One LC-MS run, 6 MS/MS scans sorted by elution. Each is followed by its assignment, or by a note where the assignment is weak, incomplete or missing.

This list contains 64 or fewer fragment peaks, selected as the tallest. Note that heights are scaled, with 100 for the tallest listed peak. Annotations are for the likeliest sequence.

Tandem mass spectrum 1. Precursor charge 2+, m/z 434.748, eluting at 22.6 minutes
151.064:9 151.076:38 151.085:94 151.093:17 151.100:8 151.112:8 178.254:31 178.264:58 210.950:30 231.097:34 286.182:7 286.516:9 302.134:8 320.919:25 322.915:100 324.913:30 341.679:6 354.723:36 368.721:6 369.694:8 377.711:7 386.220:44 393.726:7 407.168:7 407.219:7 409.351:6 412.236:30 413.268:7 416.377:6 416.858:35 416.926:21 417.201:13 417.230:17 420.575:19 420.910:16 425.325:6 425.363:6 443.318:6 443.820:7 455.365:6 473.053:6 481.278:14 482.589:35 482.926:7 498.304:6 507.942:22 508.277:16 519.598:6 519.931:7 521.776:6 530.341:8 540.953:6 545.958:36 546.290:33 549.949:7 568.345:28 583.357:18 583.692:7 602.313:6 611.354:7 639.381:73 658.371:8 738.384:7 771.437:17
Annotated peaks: 369.694 is b8^2; 377.711 is y8-17^2; 386.220 is y8^2; 481.278 is b5; 546.290 is y6; 738.384 is b8; 771.437 is y8
First choice: PPKSAGEAL-[-0.9840]
Estimated confidence: 45%
Not ruled out: another sequence or form (prob. 55%)
Observed mass: 867.481 Da

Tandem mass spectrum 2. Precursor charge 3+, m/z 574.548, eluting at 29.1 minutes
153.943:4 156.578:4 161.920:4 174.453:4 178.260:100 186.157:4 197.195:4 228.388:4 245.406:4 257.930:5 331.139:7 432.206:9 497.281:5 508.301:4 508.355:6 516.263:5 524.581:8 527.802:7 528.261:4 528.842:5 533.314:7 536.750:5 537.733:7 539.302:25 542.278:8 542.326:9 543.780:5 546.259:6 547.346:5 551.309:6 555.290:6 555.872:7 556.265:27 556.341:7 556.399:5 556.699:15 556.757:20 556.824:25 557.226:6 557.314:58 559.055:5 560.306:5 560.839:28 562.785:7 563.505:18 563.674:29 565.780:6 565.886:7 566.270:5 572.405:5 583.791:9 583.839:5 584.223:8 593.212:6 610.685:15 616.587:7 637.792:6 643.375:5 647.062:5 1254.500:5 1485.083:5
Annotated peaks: no ion series assigned
First choice: unidentified
Observed mass: 1720.622 Da

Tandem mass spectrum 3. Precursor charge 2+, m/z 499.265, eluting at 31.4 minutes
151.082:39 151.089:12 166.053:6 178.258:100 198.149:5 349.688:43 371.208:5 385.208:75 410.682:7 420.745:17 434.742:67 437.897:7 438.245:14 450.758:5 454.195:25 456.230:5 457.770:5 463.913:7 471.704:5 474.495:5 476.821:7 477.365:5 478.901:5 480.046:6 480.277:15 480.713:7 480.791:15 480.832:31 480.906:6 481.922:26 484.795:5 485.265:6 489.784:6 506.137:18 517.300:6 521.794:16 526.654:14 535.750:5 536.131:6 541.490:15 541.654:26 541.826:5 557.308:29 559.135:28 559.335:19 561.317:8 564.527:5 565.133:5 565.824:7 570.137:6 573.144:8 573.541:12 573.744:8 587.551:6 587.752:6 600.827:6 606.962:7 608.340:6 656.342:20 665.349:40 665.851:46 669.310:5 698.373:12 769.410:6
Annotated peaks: no ion series assigned
First choice: none found
Observed mass: 996.515 Da

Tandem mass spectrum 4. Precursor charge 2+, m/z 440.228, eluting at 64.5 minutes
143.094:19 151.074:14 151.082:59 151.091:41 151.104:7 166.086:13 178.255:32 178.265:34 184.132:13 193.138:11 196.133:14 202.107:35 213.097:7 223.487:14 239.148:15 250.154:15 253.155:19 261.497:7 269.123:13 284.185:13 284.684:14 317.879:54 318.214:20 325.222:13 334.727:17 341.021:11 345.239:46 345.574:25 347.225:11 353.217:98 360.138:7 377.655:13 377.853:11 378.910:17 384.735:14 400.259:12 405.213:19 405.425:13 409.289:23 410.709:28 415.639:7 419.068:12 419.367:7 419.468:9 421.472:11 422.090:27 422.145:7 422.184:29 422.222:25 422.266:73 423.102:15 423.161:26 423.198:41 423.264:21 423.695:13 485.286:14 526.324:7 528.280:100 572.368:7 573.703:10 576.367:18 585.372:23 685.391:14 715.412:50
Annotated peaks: no ion series assigned
First choice: unknown
Observed mass: 878.441 Da

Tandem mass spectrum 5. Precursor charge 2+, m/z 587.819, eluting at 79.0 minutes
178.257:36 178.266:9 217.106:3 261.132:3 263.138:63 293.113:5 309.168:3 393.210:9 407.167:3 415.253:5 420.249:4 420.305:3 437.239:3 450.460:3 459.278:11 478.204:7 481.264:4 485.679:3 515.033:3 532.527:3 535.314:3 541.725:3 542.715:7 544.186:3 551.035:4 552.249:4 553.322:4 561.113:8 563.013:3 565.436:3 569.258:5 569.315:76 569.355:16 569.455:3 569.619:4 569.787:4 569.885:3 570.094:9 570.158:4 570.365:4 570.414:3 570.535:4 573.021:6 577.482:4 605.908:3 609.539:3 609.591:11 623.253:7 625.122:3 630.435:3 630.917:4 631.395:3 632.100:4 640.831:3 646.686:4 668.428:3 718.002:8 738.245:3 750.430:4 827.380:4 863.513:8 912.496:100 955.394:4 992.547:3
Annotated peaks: no ion series assigned
First choice: no confident match
Observed mass: 1173.623 Da

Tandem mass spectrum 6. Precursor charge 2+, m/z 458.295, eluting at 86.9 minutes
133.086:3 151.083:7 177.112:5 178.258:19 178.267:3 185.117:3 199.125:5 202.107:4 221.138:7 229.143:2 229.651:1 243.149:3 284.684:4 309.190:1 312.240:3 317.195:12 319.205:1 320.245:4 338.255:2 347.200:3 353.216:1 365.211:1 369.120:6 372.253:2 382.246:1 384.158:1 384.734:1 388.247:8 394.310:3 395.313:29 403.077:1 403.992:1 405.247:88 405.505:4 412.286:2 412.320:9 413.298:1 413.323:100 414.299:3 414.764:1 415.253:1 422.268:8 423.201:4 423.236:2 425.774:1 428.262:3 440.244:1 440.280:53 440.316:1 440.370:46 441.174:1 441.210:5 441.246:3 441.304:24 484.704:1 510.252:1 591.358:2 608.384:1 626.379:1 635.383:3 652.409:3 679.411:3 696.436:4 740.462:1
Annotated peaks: no ion series assigned
First choice: unassigned
Observed mass: 914.575 Da

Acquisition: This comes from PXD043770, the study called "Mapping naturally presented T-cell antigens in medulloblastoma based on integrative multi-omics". The material is from Homo sapiens. Recorded for this sample: material: brain tumor tissue; clinical group: medulloblastoma; extract: HLA class I immunoprecipitation (W6/32). The peptides went into the measurement without being digested by a protease. Tandem mass spectra were obtained on Orbitrap Fusion Lumos by means of CID fragmentation.